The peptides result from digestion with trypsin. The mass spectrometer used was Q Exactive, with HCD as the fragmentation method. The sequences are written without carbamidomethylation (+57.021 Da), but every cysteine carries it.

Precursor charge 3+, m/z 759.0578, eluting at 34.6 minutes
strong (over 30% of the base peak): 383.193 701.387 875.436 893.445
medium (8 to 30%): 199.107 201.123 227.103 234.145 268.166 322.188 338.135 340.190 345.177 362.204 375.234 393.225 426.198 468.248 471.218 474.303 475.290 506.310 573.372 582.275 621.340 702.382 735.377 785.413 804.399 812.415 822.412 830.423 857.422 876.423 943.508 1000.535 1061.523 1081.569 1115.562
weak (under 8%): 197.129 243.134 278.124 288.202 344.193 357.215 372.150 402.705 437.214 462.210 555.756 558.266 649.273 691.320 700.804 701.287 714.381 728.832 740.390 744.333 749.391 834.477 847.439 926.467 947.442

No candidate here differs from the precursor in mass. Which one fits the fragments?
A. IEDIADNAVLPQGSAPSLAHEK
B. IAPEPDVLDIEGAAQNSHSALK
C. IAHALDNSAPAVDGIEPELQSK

C, IAHALDNSAPAVDGIEPELQSK.

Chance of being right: 99%
Peak identities: [(701.387, "y6"), (893.445, "b9"), (875.436, "b9-H2O"), (383.193, "int. PAVD"), (393.225, "b4"), (822.412, "b8"), (475.290, "y4"), (804.399, "b8-H2O"), (227.103, "int. EP"), (876.423, "b9-NH3"), (830.423, "y7"), (322.188, "b3"), (1115.562, "y10"), (1000.535, "y9"), (268.166, "int. PAV"), (345.177, "y3-NH3"), (812.415, "y7-H2O"), (506.310, "b5"), (234.145, "y2"), (340.190, "int. IEP"), (468.248, "int. PELQ"), (199.107, "int. EP-CO"), (362.204, "y3"), (735.377, "b7"), (621.340, "b6"), (943.508, "y8"), (344.193, "y3-H2O"), (402.705, "b8-H2O^2"), (243.134, "int. IE"), (437.214, "int. HALD")]